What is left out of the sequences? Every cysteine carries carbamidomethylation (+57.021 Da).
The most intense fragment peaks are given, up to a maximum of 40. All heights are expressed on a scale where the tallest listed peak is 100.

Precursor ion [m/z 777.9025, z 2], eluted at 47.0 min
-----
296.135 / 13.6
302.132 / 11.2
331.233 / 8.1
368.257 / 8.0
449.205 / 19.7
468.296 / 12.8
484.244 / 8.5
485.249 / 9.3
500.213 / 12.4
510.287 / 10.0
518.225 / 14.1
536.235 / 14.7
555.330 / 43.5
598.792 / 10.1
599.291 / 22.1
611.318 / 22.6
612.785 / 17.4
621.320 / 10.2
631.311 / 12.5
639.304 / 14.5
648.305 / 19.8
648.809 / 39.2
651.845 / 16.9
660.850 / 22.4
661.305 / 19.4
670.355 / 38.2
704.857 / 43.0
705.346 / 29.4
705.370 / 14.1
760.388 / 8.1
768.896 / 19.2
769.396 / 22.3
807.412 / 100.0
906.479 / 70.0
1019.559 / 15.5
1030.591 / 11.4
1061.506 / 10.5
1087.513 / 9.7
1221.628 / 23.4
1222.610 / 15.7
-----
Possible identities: {"FSVDSLVHDSHALK": 0.99}
Formula: C69H107N19O22
Theoretical neutral mass: 1553.7838 Da
Mass error: +4.3 ppm
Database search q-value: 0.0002
Stretches of unproven order: F1-S2
Marked peaks:
int. SHA	296.135
y3	331.233
b4	449.205
y4	468.296
y9^2+	510.287
b5-H2O	518.225
b5	536.235
y5	555.330
y11^2+	611.318
b11^2+	612.785
b6-H2O	631.311
b12-H2O^2+	639.304
b12^2+	648.305
y12-H2O^2+	651.845
y12^2+	660.850
y6	670.355
b13^2+	704.857
parent-H2O^2+	768.896
parent-NH3^2+	769.396
y7	807.412
y8	906.479
y9	1019.559
b10	1087.513
y11	1221.628

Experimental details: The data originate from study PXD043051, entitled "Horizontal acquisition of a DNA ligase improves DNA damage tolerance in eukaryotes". The analysed material came from Adineta vaga. Sample details: material: whole animal soluble protein extract. The proteins were cleaved with trypsin. Recorded on timsTOF Pro.